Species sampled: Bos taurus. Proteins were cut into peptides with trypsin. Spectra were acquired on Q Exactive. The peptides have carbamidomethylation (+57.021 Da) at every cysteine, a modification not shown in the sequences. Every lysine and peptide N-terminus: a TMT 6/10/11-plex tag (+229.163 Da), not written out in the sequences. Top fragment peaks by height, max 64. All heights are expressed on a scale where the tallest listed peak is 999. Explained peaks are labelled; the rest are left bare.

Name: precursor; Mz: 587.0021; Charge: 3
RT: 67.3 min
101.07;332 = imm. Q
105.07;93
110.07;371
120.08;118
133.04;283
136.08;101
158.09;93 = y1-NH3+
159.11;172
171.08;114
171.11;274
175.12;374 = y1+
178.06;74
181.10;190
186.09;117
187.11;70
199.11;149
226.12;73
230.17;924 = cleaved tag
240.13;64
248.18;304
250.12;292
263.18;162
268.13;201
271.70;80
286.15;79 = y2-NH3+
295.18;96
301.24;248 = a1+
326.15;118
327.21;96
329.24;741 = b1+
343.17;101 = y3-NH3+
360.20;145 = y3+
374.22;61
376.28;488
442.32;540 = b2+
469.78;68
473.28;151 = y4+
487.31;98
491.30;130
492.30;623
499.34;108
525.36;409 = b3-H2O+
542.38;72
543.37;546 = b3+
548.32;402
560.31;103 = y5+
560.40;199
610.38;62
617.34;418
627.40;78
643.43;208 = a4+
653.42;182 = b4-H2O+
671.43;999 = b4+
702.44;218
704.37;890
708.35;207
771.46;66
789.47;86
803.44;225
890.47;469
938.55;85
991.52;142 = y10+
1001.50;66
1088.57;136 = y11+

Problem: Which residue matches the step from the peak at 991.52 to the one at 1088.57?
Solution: A difference of 97.05 is observed; it matches proline (P), residue mass 97.05.

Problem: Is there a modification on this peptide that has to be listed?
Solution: No modification to report.

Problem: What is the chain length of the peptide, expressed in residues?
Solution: The peptide has 15 residues.

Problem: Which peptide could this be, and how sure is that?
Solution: VLTQPSSVSASLGQR (99%)